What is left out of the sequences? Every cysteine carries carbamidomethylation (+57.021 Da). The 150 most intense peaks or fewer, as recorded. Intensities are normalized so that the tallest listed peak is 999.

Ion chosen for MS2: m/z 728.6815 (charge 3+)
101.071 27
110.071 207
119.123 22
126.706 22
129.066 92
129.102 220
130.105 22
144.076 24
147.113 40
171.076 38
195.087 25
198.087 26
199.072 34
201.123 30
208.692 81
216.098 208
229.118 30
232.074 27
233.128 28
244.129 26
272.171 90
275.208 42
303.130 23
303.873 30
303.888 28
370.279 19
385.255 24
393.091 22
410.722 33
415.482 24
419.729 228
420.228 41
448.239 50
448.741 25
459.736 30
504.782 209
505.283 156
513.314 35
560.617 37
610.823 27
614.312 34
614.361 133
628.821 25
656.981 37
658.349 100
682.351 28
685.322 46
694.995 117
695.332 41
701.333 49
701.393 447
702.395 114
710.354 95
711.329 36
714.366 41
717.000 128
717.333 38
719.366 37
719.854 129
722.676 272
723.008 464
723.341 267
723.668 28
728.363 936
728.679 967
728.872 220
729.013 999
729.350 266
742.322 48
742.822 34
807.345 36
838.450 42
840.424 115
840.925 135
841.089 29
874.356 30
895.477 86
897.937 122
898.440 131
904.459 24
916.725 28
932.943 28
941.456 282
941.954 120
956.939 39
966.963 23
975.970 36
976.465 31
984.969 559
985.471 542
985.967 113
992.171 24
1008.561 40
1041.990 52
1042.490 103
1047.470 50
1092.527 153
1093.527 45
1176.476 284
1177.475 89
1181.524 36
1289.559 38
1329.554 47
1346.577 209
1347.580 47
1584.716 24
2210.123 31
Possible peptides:
1. TNSSDSERSPDLGHSTQIPR 99%
Molecular formula: C87H142N30O36; Error: +1.1 ppm; Share of listed intensity explained: 73%; Cleavages seen: 14 of 19; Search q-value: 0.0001; From protein: Phosphofurin acidic cluster sorting protein 1 (PACS1, Q6VY07); Taxon: Homo sapiens; Observed mass: 2183.023 Da; Order not shown by the fragments: S6-S9, P10-D11, P19-R20
Ion assignments:
mz,ion
101.071,Imm-Q
110.071,Imm-H
195.087,internal-GH
198.087,b2-H2O
199.072,b2-NH3
201.123,internal-DL-CO
216.098,b2
229.118,internal-DL
272.171,y2
303.130,b3
385.255,y3
410.722,y7-H2O(2+)
419.729,y7(2+)
420.228,y7(2+) isotope
448.239,y8(2+)
448.741,y8(2+) isotope
504.782,y9(2+)
505.283,y9(2+) isotope
513.314,y4
610.823,y11(2+)
614.361,y5
656.981,y18(3+)
694.995,y19(3+)
695.332,y19(3+) isotope
701.393,y6
702.395,y6 isotope
722.676,prec-H2O(3+)
723.008,prec-NH3(3+)
723.341,prec-NH3(3+) isotope
728.679,prec(3+)
729.013,prec(3+) isotope
729.350,prec(3+) 2nd isotope
742.322,b14(2+)
742.822,b14(2+) isotope
838.450,y7
840.424,y15(2+)
840.925,y15(2+) isotope
895.477,y8
897.937,y16(2+)
898.440,y16(2+) isotope
932.943,y17-NH3(2+)
941.456,y17(2+)
941.954,y17(2+) isotope
956.939,b18(2+)
975.970,y18-H2O(2+)
976.465,y18-H2O(2+) isotope
984.969,y18(2+)
985.471,y18(2+) isotope
985.967,y18(2+) 2nd isotope
1008.561,y9
1041.990,y19(2+)
1042.490,y19(2+) isotope
1176.476,b11
1177.475,b11 isotope
1289.559,b12
1329.554,b13-NH3
1346.577,b13
1347.580,b13 isotope

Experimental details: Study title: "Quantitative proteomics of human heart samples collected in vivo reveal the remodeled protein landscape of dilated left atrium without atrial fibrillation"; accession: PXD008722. Species: Homo sapiens. Recorded for this sample: material: right atrium biopsy; clinical group: mitral valve regurgitation; fraction: 7. Proteins were digested with trypsin. The peptide ions were fragmented by HCD; the mass spectrometer was Q Exactive.